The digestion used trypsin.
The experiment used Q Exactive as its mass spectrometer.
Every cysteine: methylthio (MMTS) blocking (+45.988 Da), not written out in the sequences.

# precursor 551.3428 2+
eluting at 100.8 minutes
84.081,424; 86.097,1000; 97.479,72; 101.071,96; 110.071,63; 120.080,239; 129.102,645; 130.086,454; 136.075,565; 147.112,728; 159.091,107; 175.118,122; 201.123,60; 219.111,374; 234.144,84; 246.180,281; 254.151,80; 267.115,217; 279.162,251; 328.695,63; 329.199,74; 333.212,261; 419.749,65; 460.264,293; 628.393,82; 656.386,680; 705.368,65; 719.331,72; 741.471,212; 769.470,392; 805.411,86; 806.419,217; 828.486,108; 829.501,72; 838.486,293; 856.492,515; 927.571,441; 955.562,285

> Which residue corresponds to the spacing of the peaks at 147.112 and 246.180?
Between the peaks lies a gap of 99.068, matching valine (V), for which the residue mass is 99.068.

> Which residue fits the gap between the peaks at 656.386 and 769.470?
The spacing comes out at 113.084. That corresponds to leucine or isoleucine (L/I), residue mass 113.084.

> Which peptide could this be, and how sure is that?
1. RVGFPVLSVK	99%

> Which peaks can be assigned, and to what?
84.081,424 [Imm-K-NH3]; 86.097,1000 [Imm-L/I]; 97.479,72 [unassigned]; 101.071,96 [unassigned]; 110.071,63 [unassigned]; 120.080,239 [Imm-F]; 129.102,645 [y1-H2O]; 130.086,454 [y1-NH3]; 136.075,565 [unassigned]; 147.112,728 [y1]; 159.091,107 [unassigned]; 175.118,122 [unassigned]; 201.123,60 [internal LS]; 219.111,374 [unassigned]; 234.144,84 [unassigned]; 246.180,281 [y2]; 254.151,80 [unassigned]; 267.115,217 [unassigned]; 279.162,251 [b5++]; 328.695,63 [b6++]; 329.199,74 [unassigned]; 333.212,261 [y3]; 419.749,65 [b8-H2O++]; 460.264,293 [b4]; 628.393,82 [a6]; 656.386,680 [b6]; 705.368,65 [unassigned]; 719.331,72 [unassigned]; 741.471,212 [a7]; 769.470,392 [b7]; 805.411,86 [unassigned]; 806.419,217 [unassigned]; 828.486,108 [y8-H2O]; 829.501,72 [unassigned]; 838.486,293 [b8-H2O]; 856.492,515 [b8]; 927.571,441 [a9]; 955.562,285 [b9]

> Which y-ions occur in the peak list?
y1, y2 and y3.

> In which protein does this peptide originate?
Alanine/arginine aminopeptidase (AAP1, P37898), residues 448 to 457.

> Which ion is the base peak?
Peak m/z 86.097 -> Imm-L/I: the immonium ion of leucine or isoleucine.

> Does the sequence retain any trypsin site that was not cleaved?
Total missed: 1 (after R1).